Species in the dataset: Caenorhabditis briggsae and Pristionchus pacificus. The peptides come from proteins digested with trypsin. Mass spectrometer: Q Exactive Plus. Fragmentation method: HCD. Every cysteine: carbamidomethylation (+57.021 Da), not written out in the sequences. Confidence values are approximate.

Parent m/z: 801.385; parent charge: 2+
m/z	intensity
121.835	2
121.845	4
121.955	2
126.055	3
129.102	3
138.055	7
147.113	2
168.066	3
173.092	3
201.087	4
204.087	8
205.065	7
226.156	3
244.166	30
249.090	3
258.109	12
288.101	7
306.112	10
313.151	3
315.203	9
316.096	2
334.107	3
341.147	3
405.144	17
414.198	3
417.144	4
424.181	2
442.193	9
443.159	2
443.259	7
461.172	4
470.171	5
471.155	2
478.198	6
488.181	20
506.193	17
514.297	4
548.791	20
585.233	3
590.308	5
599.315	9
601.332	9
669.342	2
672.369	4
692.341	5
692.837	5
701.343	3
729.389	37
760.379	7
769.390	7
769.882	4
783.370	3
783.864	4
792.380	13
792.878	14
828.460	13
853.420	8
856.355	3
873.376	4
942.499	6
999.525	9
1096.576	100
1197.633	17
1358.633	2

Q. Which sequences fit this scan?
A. {"AEGM(ox)TPGNVGASAGAAPK": "confident, 99%"}

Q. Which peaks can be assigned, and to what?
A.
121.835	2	unassigned
121.845	4	unassigned
121.955	2	unassigned
126.055	3	unassigned
129.102	3	y1-H2O
138.055	7	unassigned
147.113	2	y1
168.066	3	unassigned
173.092	3	a2
201.087	4	b2
204.087	8	unassigned
205.065	7	GM(ox) internal
226.156	3	y2-H2O
244.166	30	y2
249.090	3	M(ox)T internal
258.109	12	b3
288.101	7	GM(ox)T-H2O internal
306.112	10	GM(ox)T internal
313.151	3	unassigned
315.203	9	y3
316.096	2	EGM(ox)-H2O internal
334.107	3	EGM(ox) internal
341.147	3	b4-CH4SO
405.144	17	b4
414.198	3	unassigned
417.144	4	unassigned
424.181	2	unassigned
442.193	9	b5-CH4SO
443.159	2	unassigned
443.259	7	y5
461.172	4	unassigned
470.171	5	unassigned
471.155	2	unassigned
478.198	6	a5
488.181	20	b5-H2O
506.193	17	b5
514.297	4	y6
548.791	20	y13²⁺
585.233	3	b6-H2O
590.308	5	y14-H2O²⁺
599.315	9	y14²⁺
601.332	9	y7
669.342	2	y16-CH4SO²⁺
672.369	4	y8
692.341	5	y16-H2O²⁺
692.837	5	y16-NH3²⁺
701.343	3	y16²⁺
729.389	37	y9
760.379	7	unassigned
769.390	7	unassigned
769.882	4	unassigned
783.370	3	unassigned
783.864	4	unassigned
792.380	13	prec-H2O²⁺
792.878	14	prec-H2O²⁺ isotope
828.460	13	y10
853.420	8	unassigned
856.355	3	b9-NH3
873.376	4	b9
942.499	6	y11
999.525	9	y12
1096.576	100	y13
1197.633	17	y14
1358.633	2	unassigned

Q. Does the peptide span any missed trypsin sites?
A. Zero missed sites.

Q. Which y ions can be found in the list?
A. y1, y2, y3, y5, y6, y7, y8, y9, y10, y11, y12, y13, y14 and y16.

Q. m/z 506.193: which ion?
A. m/z 506.193, ion b5, the first 5 residues (AEGMT), charge 1+.